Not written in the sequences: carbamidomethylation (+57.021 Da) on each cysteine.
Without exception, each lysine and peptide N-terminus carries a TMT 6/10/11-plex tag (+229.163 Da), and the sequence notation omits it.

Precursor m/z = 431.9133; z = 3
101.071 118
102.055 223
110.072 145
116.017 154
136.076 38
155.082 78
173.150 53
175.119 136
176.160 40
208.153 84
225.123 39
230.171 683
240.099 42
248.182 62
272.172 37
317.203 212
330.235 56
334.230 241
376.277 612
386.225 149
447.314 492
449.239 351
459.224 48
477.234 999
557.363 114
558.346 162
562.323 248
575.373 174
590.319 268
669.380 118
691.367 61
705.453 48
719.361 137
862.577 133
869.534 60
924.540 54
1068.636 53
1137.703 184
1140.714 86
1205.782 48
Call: SCLEQAK - very strong, 99%
PTMs: only the fixed ones | Calculated mass: 1292.7164 Da | Error: +1.3 ppm | Share of listed intensity explained: 70% | Backbone bonds with an ion: 6 of 6 | Species: Homo sapiens | Neutral mass: 1292.718 Da | Order not shown by the fragments: none
Marked peaks: 477.23 b2 | 230.17 intact tag | 376.28 y1 | 447.31 y2 | 449.24 a2 | 590.32 b3 | 562.32 a3 | 102.06 Imm-E | 317.20 b1 | 575.37 y3 | 558.35 y3-NH3 | 719.36 b4 | 101.07 Imm-Q | 557.36 y3-H2O | 691.37 a4 | 459.22 b2-H2O

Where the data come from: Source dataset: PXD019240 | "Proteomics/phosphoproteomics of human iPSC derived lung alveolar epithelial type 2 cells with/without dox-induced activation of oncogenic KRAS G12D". The sample was taken from Homo sapiens. Sample conditions: strain: iPSC line with NKX2-1 GFP and SFTPC tdTomato reporters; material: iPSC-derived alveolar epithelial type 2 cells; genotype: doxycycline-inducible KRAS G12D in AAVS1; extract: whole proteome; tmt mix: doxycycline vs vehicle. Proteins were subjected to digestion with trypsin. The spectra were recorded on Q Exactive HF-X. Note that fragments of known charge are reported as if singly charged.